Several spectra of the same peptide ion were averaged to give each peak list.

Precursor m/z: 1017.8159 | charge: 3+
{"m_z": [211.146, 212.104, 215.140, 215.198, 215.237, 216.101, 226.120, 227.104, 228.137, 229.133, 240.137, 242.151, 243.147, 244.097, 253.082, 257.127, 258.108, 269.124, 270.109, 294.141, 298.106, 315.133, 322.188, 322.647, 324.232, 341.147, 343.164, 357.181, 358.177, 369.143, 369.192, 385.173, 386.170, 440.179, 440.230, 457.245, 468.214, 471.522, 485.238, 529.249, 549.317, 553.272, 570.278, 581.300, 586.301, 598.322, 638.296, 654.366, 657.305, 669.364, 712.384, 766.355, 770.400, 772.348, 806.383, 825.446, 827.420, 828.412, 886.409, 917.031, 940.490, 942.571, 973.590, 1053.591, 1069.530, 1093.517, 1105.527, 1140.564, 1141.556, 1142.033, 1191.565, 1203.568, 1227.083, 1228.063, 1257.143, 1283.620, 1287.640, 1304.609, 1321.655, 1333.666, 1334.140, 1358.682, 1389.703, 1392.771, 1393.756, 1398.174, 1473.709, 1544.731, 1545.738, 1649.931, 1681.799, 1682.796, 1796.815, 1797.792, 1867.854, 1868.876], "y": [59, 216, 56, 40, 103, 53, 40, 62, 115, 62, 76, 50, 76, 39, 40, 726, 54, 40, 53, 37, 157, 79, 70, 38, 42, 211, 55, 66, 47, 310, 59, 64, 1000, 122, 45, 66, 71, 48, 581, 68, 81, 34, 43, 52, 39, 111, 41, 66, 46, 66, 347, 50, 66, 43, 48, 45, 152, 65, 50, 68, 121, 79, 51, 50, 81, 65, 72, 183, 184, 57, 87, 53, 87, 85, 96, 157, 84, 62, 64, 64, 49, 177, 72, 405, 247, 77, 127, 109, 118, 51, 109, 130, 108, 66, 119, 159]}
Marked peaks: 258.108 = b2, 315.133 = int(ANE), 322.188 = y2, 343.164 = int(NEV), 357.181 = int(QEV), 358.177 = int(ATAN), 369.143 = b3-18, 468.214 = b4-18, 549.317 = y4, 581.300 = b5-18, 712.384 = y5, 827.420 = y6, 828.412 = y6 iso1, 940.490 = y7, 1069.530 = y8, 1105.527 = y19^2, 1140.564 = y9, 1141.556 = y9 iso1, 1191.565 = y21^2, 1227.083 = y22^2, 1283.620 = y23^2, 1287.640 = y10, 1358.682 = y11, 1473.709 = y12, 1544.731 = y13, 1545.738 = y13 iso1, 1681.799 = y14, 1682.796 = y14 iso1, 1796.815 = y15, 1797.792 = y15 iso1, 1867.854 = y16, 1868.876 = y16 iso1
Interpretation: (cm)-AQEVLATANEVADHADAFAELDYNIFR - 0.99
Modified residues: carboxymethylation on the N-terminus; Matched intensity: 35%; Cleavages seen: 19 of 26; Species: Escherichia coli

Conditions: The sample under study is from Escherichia coli. Precursor fragmentation: HCD.